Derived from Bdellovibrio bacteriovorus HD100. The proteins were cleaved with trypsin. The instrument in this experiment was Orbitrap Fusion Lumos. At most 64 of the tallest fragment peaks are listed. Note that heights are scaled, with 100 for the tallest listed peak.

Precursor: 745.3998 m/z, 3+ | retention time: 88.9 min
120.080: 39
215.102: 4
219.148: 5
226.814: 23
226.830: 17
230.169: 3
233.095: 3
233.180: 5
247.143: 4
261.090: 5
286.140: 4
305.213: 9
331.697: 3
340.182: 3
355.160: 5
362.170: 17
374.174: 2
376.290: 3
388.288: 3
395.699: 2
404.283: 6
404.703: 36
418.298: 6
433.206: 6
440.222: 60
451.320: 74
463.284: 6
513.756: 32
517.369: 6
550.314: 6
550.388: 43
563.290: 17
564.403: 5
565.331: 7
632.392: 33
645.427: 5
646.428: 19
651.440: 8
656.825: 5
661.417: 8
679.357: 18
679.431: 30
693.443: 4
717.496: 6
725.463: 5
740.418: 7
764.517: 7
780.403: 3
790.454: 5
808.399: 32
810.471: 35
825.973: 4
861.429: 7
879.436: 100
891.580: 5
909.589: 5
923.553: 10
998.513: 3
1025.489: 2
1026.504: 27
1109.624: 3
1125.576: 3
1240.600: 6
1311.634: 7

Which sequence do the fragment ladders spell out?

Given a precursor m/z of 745.3998 and a charge of 3+, the neutral mass equals 2233.178 Da.

Stepping through the y ions from the C-terminus, beginning from water plus a proton (19.018):
y1 451.320: +432.302 = K(+304.21)
y2 550.388: +99.068 = V
y3 679.431: +129.043 = E
y4 810.471: +131.040 = M
y5 923.553: +113.082 = L/I
y 1109.624: +186.071 = a gap that fits W, or A + D, or E + G (order open)
Remaining mass between the last y ion and MH+: 1124.56 = residues left unassigned

Start at 1.007 (a proton) and follow the b series from the N-terminus:
b2 463.284: +462.277 = a gap that fits A + S, or G + T, after taking off the terminal +304.21 (order open)
b3 550.314: +87.030 = S
b4 679.357: +129.043 = E
b5 808.399: +129.042 = E
b6 879.436: +71.037 = A
b7 1026.504: +147.068 = F
b8 1125.576: +99.072 = V
b9 1240.600: +115.024 = D
b10 1311.634: +71.034 = A

Partial sequence: [462.277]SEEAFVDALMEVK[+304.2071]. Any L could be I.

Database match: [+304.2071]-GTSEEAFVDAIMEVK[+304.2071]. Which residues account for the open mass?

462.277: [+304.2071]-GT, 462.276 by calculation
The whole peptide comes to 2233.180 Da, against 2233.178 measured.

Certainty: 0.99
Assigned peaks:
879.436: b(6)
451.320: y(1)
550.388: y(2)
120.080: Imm-F
810.471: y(4)
808.399: b(5)
679.431: y(3)
1026.504: b(7)
679.357: b(4)
362.170: int. FVD
923.553: y(5)
305.213: intact tag
661.417: y(3)-H2O
861.429: b(6)-H2O
1311.634: b(10)
550.314: b(3)
463.284: b(2)
1240.600: b(9)
433.206: int. AFVD
219.148: int. FV-CO
261.090: int. ME
215.102: int. VD
286.140: int. VDA
247.143: int. FV
1109.624: y(7)
233.095: int. ME-CO
1125.576: b(8)
998.513: a(7)
780.403: a(5)
374.174: int. IME